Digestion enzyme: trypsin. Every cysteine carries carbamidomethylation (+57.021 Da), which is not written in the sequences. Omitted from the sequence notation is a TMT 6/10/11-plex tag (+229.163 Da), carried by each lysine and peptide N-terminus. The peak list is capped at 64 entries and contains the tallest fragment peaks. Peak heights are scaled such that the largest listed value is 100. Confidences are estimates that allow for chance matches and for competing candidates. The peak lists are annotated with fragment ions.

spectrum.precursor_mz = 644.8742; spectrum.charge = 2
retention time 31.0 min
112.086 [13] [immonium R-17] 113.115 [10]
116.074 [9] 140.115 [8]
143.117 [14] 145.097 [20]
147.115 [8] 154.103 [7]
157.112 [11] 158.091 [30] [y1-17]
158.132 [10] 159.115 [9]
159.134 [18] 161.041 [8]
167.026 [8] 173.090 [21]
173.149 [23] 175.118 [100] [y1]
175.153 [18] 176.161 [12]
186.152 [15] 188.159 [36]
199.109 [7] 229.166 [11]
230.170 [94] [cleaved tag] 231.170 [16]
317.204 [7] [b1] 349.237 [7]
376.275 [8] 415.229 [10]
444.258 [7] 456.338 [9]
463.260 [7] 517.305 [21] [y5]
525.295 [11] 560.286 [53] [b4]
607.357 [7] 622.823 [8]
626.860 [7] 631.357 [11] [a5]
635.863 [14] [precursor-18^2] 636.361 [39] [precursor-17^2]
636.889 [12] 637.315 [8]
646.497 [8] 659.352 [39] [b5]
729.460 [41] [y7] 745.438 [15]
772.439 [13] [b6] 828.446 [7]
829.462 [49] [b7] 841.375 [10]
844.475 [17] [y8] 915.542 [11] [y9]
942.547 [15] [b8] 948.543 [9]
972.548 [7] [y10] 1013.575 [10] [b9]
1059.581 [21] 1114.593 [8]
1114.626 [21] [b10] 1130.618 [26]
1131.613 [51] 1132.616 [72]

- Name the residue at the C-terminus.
  Residue: arginine (R).

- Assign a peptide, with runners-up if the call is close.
  SGADVIGLATR (prob. 99%)

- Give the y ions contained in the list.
  y1, y5, y7, y8, y9 and y10.

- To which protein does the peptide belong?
  AAA+ ATPase domain-containing protein (HaLaN_07461, A0A699YP34, Haematococcus lacustris), residues 2086 to 2096.

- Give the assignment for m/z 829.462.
  Ion b7 is the peak at m/z 829.462: the first 7 residues (SGADVIG), charge 1+.